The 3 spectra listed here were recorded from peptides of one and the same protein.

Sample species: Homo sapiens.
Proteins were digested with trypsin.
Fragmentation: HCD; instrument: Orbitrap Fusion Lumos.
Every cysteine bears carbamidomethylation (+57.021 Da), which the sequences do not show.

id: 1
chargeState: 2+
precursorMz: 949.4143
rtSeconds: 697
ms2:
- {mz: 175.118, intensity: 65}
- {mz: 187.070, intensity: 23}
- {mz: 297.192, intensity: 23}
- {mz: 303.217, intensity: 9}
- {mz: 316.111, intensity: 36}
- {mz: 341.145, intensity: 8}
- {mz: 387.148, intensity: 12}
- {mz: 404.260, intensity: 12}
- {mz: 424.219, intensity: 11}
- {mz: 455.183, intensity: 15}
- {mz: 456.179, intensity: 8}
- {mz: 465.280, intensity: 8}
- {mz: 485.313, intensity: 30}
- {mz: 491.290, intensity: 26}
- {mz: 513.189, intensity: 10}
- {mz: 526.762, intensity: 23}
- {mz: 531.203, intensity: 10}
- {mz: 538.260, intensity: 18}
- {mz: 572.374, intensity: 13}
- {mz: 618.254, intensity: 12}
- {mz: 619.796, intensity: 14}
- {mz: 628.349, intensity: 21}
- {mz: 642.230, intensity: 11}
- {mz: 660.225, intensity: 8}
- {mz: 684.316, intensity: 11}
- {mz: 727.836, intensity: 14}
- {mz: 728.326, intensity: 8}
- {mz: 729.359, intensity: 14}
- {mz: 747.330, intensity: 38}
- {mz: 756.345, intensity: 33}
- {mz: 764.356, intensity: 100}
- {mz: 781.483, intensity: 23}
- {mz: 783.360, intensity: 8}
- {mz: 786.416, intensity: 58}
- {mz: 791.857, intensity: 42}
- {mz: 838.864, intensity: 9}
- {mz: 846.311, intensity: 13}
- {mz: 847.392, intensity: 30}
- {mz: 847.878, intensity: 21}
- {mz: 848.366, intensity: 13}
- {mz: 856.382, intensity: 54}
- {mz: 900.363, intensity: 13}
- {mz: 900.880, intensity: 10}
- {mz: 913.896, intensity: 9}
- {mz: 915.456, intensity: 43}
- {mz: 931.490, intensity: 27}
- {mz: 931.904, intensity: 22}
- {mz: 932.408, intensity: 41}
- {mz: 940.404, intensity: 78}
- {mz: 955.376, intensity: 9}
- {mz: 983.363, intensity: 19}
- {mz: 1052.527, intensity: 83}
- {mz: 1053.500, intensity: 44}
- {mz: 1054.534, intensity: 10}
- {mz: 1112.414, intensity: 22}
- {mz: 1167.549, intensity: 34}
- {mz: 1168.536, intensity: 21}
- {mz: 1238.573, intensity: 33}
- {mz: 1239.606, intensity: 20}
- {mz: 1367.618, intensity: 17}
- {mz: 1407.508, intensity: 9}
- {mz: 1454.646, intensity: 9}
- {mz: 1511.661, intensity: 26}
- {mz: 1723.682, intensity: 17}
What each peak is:
m/z 175.118: y1
m/z 303.217: y2
m/z 404.260: y3
m/z 491.290: y4
m/z 628.349: y5
m/z 786.416: y7
m/z 915.456: y8
m/z 1052.527: y9
m/z 526.762: y9++
m/z 1167.549: y10
m/z 1238.573: y11
m/z 619.796: y11++
m/z 1367.618: y12
m/z 684.316: y12++
m/z 1454.646: y13
m/z 727.836: y13++
m/z 1511.661: y14
m/z 756.345: y14++
m/z 791.857: y15++
m/z 856.382: y16++
m/z 913.896: y17++
m/z 187.070: b2
m/z 316.111: b3
m/z 387.148: b4
m/z 531.203: b6
m/z 846.311: b9
m/z 983.363: b10
m/z 1112.414: b11
m/z 1407.508: b14
m/z 1723.682: b17
m/z 747.330: y14-H2O++
m/z 783.360: y15-NH3++
m/z 847.392: y16-H2O++
m/z 847.878: y16-NH3++
m/z 513.189: b6-H2O
m/z 642.230: b7-H2O
m/z 955.376: a10
m/z 940.404: p-H2O++
Candidate: ADEAGSEADHEGTHSTKR (firm, 99%)

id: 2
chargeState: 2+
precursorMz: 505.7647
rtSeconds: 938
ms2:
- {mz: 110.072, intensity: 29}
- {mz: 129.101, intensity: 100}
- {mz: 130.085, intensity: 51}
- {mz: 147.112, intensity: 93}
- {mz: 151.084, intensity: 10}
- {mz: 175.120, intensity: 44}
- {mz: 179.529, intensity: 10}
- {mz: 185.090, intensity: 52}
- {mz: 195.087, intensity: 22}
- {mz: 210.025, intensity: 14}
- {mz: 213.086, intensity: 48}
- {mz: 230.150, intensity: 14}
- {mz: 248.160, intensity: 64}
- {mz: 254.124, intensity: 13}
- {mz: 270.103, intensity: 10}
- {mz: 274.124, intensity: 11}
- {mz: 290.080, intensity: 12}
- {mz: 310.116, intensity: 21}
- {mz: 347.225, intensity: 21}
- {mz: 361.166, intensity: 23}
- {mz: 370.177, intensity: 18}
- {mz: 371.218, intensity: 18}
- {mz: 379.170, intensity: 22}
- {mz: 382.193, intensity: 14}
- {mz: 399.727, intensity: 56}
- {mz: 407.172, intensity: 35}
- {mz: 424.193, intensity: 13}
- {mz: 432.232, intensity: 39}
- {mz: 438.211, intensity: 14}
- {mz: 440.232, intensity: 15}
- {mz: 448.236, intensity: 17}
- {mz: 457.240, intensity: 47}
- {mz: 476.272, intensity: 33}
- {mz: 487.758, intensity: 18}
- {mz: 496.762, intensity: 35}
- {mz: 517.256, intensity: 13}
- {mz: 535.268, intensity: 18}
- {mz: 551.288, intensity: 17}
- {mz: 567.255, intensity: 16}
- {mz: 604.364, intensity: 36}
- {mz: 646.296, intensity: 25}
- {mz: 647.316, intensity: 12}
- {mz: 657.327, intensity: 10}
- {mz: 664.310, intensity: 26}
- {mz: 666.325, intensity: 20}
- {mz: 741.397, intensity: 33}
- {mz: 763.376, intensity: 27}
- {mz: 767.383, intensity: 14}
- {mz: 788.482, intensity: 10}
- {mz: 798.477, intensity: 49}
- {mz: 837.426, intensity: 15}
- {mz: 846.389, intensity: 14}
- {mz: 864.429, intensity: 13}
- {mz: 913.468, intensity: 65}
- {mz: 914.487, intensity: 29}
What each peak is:
m/z 147.112: y1
m/z 248.160: y2
m/z 347.225: y3
m/z 476.272: y4
m/z 604.364: y5
m/z 371.218: y6++
m/z 399.727: y7++
m/z 913.468: y8
m/z 457.240: y8++
m/z 213.086: b2
m/z 270.103: b3
m/z 407.172: b4
m/z 535.268: b5
m/z 664.310: b6
m/z 763.376: b7
m/z 382.193: b7++
m/z 864.429: b8
m/z 129.101: y1-H2O
m/z 130.085: y1-NH3
m/z 230.150: y2-H2O
m/z 448.236: y8-H2O++
m/z 517.256: b5-H2O
m/z 646.296: b6-H2O
m/z 424.193: b8-NH3++
m/z 185.090: a2
m/z 379.170: a4
m/z 496.762: p-H2O++
m/z 195.087: int GH
m/z 310.116: int DGH
m/z 438.211: int DGHK
m/z 110.072: H immonium
Candidate: PDGHKEVTK (firm, 99%)

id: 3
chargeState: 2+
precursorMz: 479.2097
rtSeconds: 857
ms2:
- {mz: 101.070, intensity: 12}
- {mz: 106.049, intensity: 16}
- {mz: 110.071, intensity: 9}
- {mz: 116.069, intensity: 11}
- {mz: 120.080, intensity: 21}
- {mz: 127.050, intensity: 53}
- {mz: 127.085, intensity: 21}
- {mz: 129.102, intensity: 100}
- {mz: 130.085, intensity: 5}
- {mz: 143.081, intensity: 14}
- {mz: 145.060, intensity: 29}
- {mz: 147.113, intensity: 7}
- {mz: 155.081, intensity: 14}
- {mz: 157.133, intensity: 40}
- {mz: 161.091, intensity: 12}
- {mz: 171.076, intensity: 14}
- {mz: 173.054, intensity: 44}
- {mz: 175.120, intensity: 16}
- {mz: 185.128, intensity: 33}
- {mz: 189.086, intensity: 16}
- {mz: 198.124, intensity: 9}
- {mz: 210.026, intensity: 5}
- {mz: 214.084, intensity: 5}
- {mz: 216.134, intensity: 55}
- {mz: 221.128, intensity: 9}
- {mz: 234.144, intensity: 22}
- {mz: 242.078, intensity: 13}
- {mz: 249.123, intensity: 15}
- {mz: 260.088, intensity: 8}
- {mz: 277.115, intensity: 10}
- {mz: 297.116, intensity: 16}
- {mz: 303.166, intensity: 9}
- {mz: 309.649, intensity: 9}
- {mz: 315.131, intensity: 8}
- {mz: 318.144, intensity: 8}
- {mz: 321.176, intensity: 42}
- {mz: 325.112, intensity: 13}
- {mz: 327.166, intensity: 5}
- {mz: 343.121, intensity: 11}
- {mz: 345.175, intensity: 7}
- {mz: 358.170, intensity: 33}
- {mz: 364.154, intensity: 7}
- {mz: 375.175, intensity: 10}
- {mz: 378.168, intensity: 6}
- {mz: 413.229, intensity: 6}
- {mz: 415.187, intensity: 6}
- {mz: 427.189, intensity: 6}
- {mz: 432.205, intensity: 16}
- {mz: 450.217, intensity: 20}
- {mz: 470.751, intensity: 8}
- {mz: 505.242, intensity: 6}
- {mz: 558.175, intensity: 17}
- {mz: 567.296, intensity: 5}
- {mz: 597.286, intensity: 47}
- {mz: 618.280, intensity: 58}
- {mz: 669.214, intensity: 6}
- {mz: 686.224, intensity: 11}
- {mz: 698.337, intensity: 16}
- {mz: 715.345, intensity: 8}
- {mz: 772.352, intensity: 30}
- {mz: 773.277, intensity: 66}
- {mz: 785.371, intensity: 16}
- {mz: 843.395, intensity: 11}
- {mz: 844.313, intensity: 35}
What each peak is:
m/z 106.049: y1
m/z 234.144: y2
m/z 321.176: y3
m/z 450.217: y4
m/z 597.286: y5
m/z 698.337: y6
m/z 785.371: y7
m/z 173.054: b2
m/z 260.088: b3
m/z 216.134: y2-H2O
m/z 303.166: y3-H2O
m/z 432.205: y4-H2O
m/z 242.078: b3-H2O
m/z 343.121: b4-H2O
m/z 145.060: a2
m/z 327.166: int ESK-H2O
m/z 345.175: int ESK
m/z 378.168: int TFE
m/z 120.080: F immonium
Candidate: GDSTFESKS (firm, 99%)

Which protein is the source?
Fibrinogen alpha chain (FGA, P02671).

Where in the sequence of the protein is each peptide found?
PDGHKEVTK (472-480), GDSTFESKS (592-600), ADEAGSEADHEGTHSTKR (604-621).

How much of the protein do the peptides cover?
A total of 36 of 866 residues (4%).